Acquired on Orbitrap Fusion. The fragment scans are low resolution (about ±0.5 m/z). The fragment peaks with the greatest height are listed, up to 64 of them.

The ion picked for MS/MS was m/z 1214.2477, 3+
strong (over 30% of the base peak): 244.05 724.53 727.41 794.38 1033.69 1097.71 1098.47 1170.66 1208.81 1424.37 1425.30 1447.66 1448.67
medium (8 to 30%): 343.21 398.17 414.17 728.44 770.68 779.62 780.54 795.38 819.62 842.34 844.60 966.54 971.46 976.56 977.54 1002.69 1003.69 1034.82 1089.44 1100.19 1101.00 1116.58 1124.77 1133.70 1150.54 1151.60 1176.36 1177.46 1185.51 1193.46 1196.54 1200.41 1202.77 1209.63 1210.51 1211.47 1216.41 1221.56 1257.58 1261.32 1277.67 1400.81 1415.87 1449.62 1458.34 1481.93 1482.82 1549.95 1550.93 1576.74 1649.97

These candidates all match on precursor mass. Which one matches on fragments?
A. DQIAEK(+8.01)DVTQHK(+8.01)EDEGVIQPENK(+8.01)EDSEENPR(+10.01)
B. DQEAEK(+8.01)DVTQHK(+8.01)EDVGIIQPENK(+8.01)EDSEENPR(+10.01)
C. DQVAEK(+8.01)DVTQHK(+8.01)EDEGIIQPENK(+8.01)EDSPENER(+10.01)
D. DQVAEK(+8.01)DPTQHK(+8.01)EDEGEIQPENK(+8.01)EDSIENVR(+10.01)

The answer is D. Looking at matched b and y ions, we get 3 for A, 4 for B, 10 for C and 25 for D.

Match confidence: near certain
Fragment annotation: 244.05 b2, 343.21 b3, 398.17 y3, 414.17 b4, 724.53 y12 2+, 727.41 y6, 728.44 y6 isotope, 794.38 b7, 819.62 b14 2+, 842.34 y7, 971.46 y8, 1002.69 y17 2+, 1033.69 b18 2+, 1097.71 b19 2+, 1124.77 y19 2+, 1221.56 y10, 1257.58 b11, 1261.32 y21 2+, 1424.37 y24 2+, 1447.66 y12, 1448.67 y12 isotope, 1481.93 y25 2+, 1549.95 y26 2+, 1649.97 y28 2+